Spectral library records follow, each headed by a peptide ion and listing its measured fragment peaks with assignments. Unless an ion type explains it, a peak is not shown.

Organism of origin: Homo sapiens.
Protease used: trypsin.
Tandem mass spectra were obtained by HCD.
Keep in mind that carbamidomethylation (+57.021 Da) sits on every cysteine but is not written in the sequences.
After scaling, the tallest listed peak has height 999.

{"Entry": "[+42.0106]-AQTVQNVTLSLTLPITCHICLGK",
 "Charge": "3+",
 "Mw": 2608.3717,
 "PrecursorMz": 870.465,
 "mz_array": [101.071, 114.055, 129.102, 173.128, 201.123, 204.135, 212.103, 214.118, 230.113, 242.113, 243.108, 325.151, 342.177, 343.161, 414.232, 424.219, 442.226, 477.246, 599.803, 722.366, 727.381, 783.398, 913.981, 1076.072, 1084.572, 1198.607, 1311.675, 1412.741, 1525.826, 1612.823],
 "intensity_array": [240, 190, 57, 42, 128, 56, 172, 73, 38, 382, 66, 999, 118, 328, 42, 479, 41, 125, 155, 42, 47, 53, 47, 54, 58, 926, 158, 111, 49, 71],
 "label": ["imm Q", "b1", "y1-H2O", "internal-TV-CO", "internal-TV", "y2", "internal-QT-H2O", "a2", "internal-QT", "b2", "internal-QN", "b3-H2O", "internal-VQN", "b3", "a4", "b4-H2O", "b4", "y4", "y10²⁺", "internal-PITCHI", "y6", "b7", "y16²⁺", "y19-NH3²⁺", "b10", "y10", "y11", "y12", "y13", "y14"]}
Match probability: 0.99

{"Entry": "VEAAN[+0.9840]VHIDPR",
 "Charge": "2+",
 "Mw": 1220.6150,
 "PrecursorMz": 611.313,
 "mz_array": [175.118, 201.123, 229.117, 254.160, 255.144, 272.171, 300.154, 366.176, 387.196, 465.242, 486.218, 497.256, 585.286, 637.339, 722.344, 736.407, 835.429, 851.426, 932.447, 950.455, 993.502],
 "intensity_array": [31, 27, 46, 10, 12, 999, 22, 49, 11, 22, 23, 25, 15, 42, 87, 18, 28, 28, 11, 590, 36],
 "label": ["y1", "a2", "b2", "y2-H2O", "y2-NH3", "y2", "b3", "internal-HID", "y3", "internal-N[+0.9840]VHI", "b5", "y9²⁺", "b6", "y5", "b7", "y6", "b8", "y7", "b9-H2O", "b9", "y9"]}
Match probability: 0.99

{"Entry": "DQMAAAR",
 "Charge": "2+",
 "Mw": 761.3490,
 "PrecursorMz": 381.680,
 "mz_array": [158.092, 175.119, 216.097, 226.082, 227.065, 229.129, 244.092, 246.155, 260.139, 300.167, 317.192, 324.168, 358.106, 373.167, 375.132, 388.229, 429.144, 502.243, 519.270, 630.300],
 "intensity_array": [12, 84, 56, 119, 183, 19, 658, 78, 11, 18, 249, 12, 34, 65, 55, 620, 18, 14, 999, 68],
 "label": ["y1-NH3", "y1", "a2", "b2-H2O", "b2-NH3", "y2-NH3", "b2", "y2", "y5²⁺", "y3-NH3", "y3", "y6²⁺", "b3-NH3", "prec-NH3²⁺", "b3", "y4", "b4-NH3", "y5-NH3", "y5", "y6-NH3"]}
Match probability: 0.99